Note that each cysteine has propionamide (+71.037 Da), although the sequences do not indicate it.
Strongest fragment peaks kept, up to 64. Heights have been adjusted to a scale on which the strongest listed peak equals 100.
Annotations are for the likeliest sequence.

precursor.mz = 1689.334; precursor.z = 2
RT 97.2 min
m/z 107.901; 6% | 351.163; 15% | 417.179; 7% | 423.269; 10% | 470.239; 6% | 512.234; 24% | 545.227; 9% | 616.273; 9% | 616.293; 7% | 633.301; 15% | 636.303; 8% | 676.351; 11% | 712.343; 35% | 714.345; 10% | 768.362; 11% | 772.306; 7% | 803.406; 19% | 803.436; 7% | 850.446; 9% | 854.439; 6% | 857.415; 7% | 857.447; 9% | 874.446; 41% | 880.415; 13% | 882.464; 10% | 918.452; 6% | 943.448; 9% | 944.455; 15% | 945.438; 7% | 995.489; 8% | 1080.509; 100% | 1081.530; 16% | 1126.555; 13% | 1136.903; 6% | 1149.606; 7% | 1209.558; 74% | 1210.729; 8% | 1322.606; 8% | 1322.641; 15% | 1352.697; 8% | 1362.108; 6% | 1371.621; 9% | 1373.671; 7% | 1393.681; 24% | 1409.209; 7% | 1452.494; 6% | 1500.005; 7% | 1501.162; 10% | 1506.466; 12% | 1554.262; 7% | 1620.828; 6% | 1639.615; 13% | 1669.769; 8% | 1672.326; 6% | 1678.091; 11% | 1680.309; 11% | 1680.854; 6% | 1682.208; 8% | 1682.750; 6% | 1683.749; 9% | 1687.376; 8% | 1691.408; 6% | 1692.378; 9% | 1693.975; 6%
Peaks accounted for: 417.179 is b4-NH3, 512.234 is y3, 545.227 is b5-NH3, 616.273 is b6-NH3, 633.301 is b6, 712.343 is y5, 803.406 is b8, 857.415 is b9-NH3, 874.446 is b9, 943.448 is b10-H2O, 944.455 is b10-NH3, 1080.509 is y9, 1209.558 is y10, 1322.641 is y11, 1371.621 is b14-NH3, 1393.681 is y12, 1554.262 is y28(2+), 1680.309 is p-H2O(2+), 1680.854 is p-NH3(2+)
Candidates, best first:
1) QAAYQAGLASPENSEQLIIALEPEAASIYCR - strong, 90%
Modified residues: only the fixed ones; Calculated monoisotopic mass: 3376.6609 Da; Explained intensity: 53%; Bond coverage: 10 of 30; Protein match: Heat shock 70 kDa protein 12A (HSPA12A, O43301); Position in protein: 217-247

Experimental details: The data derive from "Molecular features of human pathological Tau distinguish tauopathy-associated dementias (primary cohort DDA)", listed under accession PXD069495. Sample origin: Homo sapiens. Recorded for this sample: material: cerebral cortex; clinical group: chronic traumatic encephalopathy; extract: sarkosyl-insoluble fraction. Peptides were produced with trypsin as the protease. Data acquired on timsTOF Pro.